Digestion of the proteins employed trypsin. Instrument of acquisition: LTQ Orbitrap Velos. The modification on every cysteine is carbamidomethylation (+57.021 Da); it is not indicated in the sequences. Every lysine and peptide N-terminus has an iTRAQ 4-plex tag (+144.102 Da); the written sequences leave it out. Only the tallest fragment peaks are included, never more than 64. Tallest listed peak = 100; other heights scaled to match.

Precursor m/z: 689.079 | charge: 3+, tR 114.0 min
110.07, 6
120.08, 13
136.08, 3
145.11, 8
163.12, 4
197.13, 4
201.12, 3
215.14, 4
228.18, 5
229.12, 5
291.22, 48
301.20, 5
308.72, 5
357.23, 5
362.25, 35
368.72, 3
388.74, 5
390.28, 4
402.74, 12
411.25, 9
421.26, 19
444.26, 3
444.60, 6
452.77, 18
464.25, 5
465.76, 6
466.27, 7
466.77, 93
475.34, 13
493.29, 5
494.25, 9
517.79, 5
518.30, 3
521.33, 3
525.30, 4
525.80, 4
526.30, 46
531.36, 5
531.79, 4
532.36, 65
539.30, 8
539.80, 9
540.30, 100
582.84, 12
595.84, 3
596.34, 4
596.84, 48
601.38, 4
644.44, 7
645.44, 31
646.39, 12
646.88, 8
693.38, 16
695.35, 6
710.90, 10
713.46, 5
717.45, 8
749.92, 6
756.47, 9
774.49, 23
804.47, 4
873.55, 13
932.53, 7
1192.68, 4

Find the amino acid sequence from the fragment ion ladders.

The uncharged mass of the precursor at m/z 689.079 (3+) is 2064.215 Da.

y ladder from the C-terminus, baseline water + proton = 19.018:
y1 291.22: +272.20 = K(+144.10)
y2 362.25: +71.03 = A
y3 475.34: +113.09 = L/I
y4 532.36: +57.02 = G
y5 645.44: +113.08 = L/I
y6 774.49: +129.05 = E
y7 873.55: +99.06 = V
From the last y ion to the whole peptide (MH+): 1191.67 = unidentified residues

For the b series, read from the N-terminus and start from a proton (1.007):
b2 531.36: +530.35 = tentatively K(+144.10) + N, after taking off the terminal +144.10, order unknown
b3 644.44: +113.08 = L/I
b4 804.47: +160.03 = C(+57.02)
b5 932.53: +128.06 = Q
b7 1192.68: +260.15 = tentatively F + L/I, order unknown

From these steps alone: <530.35>LCQ<260.15>VELGLAK. Any L could be I.

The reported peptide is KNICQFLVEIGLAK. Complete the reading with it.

[+144.1021]-K[+144.1021]N weighs 530.342, for the gap of 530.35.
FL weighs 260.152, for the gap of 260.15.
Total: 2064.213 Da calculated, 2064.215 Da from the precursor.

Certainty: firm, 99%
Annotated peaks: 120.08 is imm(F), 145.11 is tag ion, 201.12 is internal-VE-CO, 229.12 is internal-VE, 291.22 is y1, 362.25 is y2, 402.74 is b4^2, 466.77 is b5^2, 475.34 is y3, 531.36 is b2, 531.79 is b6-NH3^2, 532.36 is y4, 540.30 is b6^2, 596.84 is b7^2, 644.44 is b3, 645.44 is y5, 710.90 is b9^2, 756.47 is y6-H2O, 774.49 is y6, 804.47 is b4, 873.55 is y7, 932.53 is b5, 1192.68 is b7